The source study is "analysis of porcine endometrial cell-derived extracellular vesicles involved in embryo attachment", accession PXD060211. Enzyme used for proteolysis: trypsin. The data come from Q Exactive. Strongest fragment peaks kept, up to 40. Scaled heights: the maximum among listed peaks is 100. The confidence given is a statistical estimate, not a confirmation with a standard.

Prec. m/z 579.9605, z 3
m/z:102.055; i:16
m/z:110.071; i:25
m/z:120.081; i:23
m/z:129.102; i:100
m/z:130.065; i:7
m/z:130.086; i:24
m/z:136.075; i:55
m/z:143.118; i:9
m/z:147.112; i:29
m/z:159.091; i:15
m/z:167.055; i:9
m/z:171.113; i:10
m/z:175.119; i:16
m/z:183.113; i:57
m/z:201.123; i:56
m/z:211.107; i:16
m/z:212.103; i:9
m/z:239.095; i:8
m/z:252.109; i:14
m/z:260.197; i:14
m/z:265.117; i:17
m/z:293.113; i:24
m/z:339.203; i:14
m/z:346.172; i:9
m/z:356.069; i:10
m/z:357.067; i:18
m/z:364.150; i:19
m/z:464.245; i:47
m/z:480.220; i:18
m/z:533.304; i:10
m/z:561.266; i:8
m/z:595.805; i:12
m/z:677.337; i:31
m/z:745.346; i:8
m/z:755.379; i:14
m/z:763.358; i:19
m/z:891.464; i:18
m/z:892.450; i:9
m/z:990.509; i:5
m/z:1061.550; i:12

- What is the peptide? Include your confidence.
  EVGVYEAVKDDSWLK [99%]

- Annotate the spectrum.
  147.112 = y1 +K, 260.197 = y2 +L, 533.304 = y4 +SW, 763.358 = y6 +DD, 891.464 = y7 +K, 990.509 = y8 +V, 1061.550 = y9 +A, 595.805 = y10++ +E, 677.337 = y11++ +Y, 755.379 = y13++ +GV, 129.102 = y1-H2O, 130.086 = y1-NH3, 745.346 = y6-H2O, 211.107 = b2-H2O, 102.055 = a1, 201.123 = a2, 143.118 = int. AV-CO, 171.113 = int. AV, 265.117 = int. YE-CO, 293.113 = int. YE, 364.150 = int. YEA, 136.075 = immonium Y, 159.091 = immonium W

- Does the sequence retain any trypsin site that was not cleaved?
  No cut occurred after K9, so the count is 1.

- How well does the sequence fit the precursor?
  The mass error is -1.4 ppm, as the calculated m/z is 579.9613.

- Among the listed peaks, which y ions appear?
  y1, y2, y4, y6, y7, y8, y9, y10, y11 and y13.